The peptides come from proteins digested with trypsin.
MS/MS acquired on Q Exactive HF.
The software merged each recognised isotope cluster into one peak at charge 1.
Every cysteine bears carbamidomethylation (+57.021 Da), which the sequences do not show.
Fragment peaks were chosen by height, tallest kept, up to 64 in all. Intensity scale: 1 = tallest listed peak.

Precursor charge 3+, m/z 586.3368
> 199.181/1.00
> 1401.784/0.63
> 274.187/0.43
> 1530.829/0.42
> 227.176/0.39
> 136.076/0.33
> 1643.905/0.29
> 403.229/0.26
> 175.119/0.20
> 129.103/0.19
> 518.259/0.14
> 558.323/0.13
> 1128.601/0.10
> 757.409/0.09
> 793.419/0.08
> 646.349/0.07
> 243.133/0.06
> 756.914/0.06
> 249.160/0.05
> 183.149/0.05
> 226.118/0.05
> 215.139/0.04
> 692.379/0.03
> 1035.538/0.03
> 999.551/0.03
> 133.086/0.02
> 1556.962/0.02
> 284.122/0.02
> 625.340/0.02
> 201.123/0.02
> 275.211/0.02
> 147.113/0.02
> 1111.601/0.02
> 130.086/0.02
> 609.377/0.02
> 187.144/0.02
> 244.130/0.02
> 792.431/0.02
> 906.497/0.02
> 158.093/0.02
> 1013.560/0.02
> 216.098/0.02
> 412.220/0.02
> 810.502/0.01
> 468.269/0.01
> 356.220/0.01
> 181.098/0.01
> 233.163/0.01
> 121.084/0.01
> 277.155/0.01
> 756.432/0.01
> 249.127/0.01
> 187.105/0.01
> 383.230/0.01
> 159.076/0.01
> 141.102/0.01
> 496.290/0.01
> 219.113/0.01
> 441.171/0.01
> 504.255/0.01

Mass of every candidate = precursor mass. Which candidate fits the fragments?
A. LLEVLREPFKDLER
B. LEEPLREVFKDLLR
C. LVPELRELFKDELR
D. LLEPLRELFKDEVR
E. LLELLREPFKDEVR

D = LLEPLRELFKDEVR. Compare the matched b and y ions: 6 for A, 3 for B, 2 for C, 13 for D and 11 for E.

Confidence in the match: 0.99
Annotation:
  158.093 y1-NH3
  175.119 y1
  199.181 a2
  215.139 internal LE-CO
  227.176 b2
  243.133 internal LE
  244.130 internal KD
  274.187 y2
  356.220 b3
  403.229 y3
  496.290 internal EPLR
  518.259 y4
  646.349 y5
  756.914 y12-H2O++
  757.409 y12-NH3++
  793.419 y6
  906.497 y7
  1035.538 y8
  1401.784 y11
  1530.829 y12
  1643.905 y13